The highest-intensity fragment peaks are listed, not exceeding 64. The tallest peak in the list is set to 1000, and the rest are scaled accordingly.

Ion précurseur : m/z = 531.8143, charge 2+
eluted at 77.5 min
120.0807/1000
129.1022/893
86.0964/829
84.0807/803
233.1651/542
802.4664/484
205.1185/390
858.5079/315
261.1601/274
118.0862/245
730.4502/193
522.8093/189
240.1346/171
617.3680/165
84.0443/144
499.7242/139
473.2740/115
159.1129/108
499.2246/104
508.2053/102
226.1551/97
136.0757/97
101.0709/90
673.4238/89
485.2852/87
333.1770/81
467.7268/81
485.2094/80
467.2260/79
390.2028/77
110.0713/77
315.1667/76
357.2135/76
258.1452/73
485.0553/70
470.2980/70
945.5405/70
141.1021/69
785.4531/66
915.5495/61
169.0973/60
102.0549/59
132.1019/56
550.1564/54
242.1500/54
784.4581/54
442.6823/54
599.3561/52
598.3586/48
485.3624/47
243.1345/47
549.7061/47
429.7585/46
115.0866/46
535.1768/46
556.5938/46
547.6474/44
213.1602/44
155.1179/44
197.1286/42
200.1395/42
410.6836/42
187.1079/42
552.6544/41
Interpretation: FLEKVLQSV
Certainty: very high, 99%
Mass error: +1.8 ppm; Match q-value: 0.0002; Protein match: Sorting nexin-11 (SNX11, Q9Y5W9); Species: Homo sapiens; Observed mass: 1061.614 Da
Ions assigned:
120.0807/1000 Imm-F
129.1022/893 none
86.0964/829 Imm-L/I
84.0807/803 Imm-K-NH3
233.1651/542 a2
802.4664/484 y7
205.1185/390 y2
858.5079/315 b7
261.1601/274 b2
118.0862/245 y1
730.4502/193 b6
522.8093/189 precursor-H2O^2+
240.1346/171 internal EK-H2O
617.3680/165 b5
84.0443/144 Imm-E-H2O
499.7242/139 none
473.2740/115 b8^2+
159.1129/108 none
499.2246/104 none
508.2053/102 none
226.1551/97 none
136.0757/97 none
101.0709/90 Imm-Q
673.4238/89 y6
485.2852/87 none
333.1770/81 y3
467.7268/81 none
485.2094/80 none
467.2260/79 none
390.2028/77 b3
110.0713/77 none
315.1667/76 y3-H2O
357.2135/76 b6-NH3^2+
258.1452/73 internal EK
485.0553/70 none
470.2980/70 internal LEKV
945.5405/70 b8
141.1021/69 none
785.4531/66 none
915.5495/61 y8
169.0973/60 none
102.0549/59 Imm-E
132.1019/56 none
550.1564/54 none
242.1500/54 internal LQ
784.4581/54 y7-H2O
442.6823/54 none
599.3561/52 b5-H2O
598.3586/48 none
485.3624/47 none
243.1345/47 internal LE
549.7061/47 none
429.7585/46 b7^2+
115.0866/46 none
535.1768/46 none
556.5938/46 none
547.6474/44 none
213.1602/44 internal VL
155.1179/44 none
197.1286/42 none
200.1395/42 none
410.6836/42 none
187.1079/42 y2-H2O
552.6544/41 none

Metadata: Source species: Homo sapiens. Sample conditions: run type: fraction series; strain: SK-N-MC expressing HLA-A*02:01; material: cells; health: Ewing sarcoma; treatment: interferon gamma; dose: 100 IU/mL; time: 24 h; extract: HLA class I peptides (bb7.2 immunoprecipitation); fraction: 5. Which protease was used? None; the peptides were measured undigested. Mass spectrometer Orbitrap Fusion, fragmentation HCD.